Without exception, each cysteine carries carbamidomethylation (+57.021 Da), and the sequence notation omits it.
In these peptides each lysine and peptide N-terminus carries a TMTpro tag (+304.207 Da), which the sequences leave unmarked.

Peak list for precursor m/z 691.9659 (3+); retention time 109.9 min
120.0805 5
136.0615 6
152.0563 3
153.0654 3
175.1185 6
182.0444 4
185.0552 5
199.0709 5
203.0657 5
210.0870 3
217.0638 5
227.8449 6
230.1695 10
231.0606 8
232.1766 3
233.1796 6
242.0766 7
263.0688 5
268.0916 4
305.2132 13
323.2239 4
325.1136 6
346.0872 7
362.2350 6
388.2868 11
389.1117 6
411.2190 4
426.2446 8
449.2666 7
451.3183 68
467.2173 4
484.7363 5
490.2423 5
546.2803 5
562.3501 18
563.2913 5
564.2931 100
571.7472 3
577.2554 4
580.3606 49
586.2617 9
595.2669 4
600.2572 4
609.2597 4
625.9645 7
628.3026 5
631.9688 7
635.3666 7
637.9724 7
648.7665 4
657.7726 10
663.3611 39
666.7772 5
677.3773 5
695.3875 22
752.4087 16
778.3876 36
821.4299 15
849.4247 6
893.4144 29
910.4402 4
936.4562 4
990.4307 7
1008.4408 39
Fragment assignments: {"451.3183": "y1 +K", "580.3606": "y2 +E", "695.3875": "y3 +D", "752.4087": "y4 +G", "362.2350": "b1 +G", "449.2666": "b2 +S", "564.2931": "b3 +D", "663.3611": "b4 +V", "778.3876": "b5 +D", "893.4144": "b6 +D", "1008.4408": "b7 +D", "562.3501": "y2-H2O", "677.3773": "y3-H2O", "821.4299": "y5-H3PO4", "411.2190": "y5-H3PO4²⁺", "484.7363": "y6-H3PO4²⁺", "546.2803": "b3-H2O", "990.4307": "b7-H2O", "635.3666": "a4", "185.0552": "int(SD-H2O)", "203.0657": "int(SD)", "231.0606": "int(DD)", "263.0688": "int(DM(ox))", "346.0872": "int(DDD)", "305.2132": "whole tag"}
Peptide: GSDVDDDM(ox)S(ph)GDEK, confident, 99%
PTMs: oxidation on M8 and phosphorylation on S9
Molecular formula: C67[13C]14H131N16[15N]4O38PS
Precursor error: +0.8 ppm
Bond coverage: 11 of 12
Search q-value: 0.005
Measured neutral mass: 2072.876 Da
Residues the ladder does not order: M8-S9

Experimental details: The sample was prepared from Homo sapiens. Recorded for this sample: method: TMTpro 18-plex, Orbitrap HCD MS2. The proteins underwent trypsin digestion. Peptide fragmentation: HCD.